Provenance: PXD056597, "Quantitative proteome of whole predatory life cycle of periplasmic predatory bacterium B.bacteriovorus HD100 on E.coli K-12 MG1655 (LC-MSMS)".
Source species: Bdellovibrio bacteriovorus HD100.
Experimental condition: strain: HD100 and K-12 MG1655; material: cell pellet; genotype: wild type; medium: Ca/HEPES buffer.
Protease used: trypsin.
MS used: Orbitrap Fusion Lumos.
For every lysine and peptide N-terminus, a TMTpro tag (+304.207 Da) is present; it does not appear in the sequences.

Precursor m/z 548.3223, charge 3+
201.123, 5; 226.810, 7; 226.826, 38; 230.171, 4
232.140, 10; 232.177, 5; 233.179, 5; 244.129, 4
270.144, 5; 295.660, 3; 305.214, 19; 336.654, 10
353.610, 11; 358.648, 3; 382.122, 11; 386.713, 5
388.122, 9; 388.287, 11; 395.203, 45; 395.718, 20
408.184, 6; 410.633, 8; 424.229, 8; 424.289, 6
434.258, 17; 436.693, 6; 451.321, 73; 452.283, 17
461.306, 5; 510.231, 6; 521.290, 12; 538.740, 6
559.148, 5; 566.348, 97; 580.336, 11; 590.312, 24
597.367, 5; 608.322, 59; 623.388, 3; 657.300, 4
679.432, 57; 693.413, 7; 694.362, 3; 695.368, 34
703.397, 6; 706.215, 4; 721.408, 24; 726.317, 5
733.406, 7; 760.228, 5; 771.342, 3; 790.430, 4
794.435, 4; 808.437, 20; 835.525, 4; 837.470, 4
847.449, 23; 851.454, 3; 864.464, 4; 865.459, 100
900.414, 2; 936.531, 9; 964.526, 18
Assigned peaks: y1 451.321 | y2 566.348 | y3 679.432 | y5 835.525 | b1 434.258 | b2 521.290 | b3 608.322 | b4 721.408 | b5 808.437 | b6 865.459 | b7 964.526 | b3-H2O 590.312 | b4-H2O 703.397 | b5-H2O 790.430 | b6-H2O 847.449 | a4 693.413 | a6 837.470 | a7 936.531 | int. SL 201.123 | int. SGV 244.129 | intact tag 305.214
Leading candidate: ESSLSGVLDK
How sure: 0.99
Modifications: only the fixed ones
Chemical formula: C59[13C]14H125N13[15N]4O24
Share of listed intensity explained: 61%
Bonds covered: 9 of 9
Source protein: DNA mismatch repair protein MutL (mutL, Q6MMR0)
Organism: Bdellovibrio bacteriovorus
Stretches of unproven order: none